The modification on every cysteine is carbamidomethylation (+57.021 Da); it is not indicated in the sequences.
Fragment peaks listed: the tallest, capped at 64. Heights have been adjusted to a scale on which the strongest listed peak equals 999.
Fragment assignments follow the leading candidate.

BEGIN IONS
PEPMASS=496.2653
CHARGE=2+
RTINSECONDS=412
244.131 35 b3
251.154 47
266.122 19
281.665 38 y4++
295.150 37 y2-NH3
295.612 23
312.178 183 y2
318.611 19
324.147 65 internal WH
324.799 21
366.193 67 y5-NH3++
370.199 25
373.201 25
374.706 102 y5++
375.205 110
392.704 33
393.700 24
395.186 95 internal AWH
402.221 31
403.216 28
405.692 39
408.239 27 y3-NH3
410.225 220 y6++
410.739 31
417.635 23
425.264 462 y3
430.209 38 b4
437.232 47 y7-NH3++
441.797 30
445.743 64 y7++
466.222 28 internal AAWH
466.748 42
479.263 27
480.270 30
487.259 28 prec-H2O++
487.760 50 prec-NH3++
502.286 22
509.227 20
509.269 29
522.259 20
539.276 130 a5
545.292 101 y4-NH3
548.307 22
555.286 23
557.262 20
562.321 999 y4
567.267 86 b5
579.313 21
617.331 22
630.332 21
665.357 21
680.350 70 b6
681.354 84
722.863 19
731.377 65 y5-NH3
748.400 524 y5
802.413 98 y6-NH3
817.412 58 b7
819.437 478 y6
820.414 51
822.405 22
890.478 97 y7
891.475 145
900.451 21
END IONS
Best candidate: TAAWHIHR - 50%; TAAWHLHR - 50%
The I/L forms fit the peaks equally well.
Measured neutral mass: 990.516 Da

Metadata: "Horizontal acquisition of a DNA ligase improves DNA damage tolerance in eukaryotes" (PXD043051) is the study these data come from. Biological source: Adineta vaga. Sample conditions: material: whole animal soluble protein extract. Protease for the digest: trypsin. Instrument: timsTOF Pro.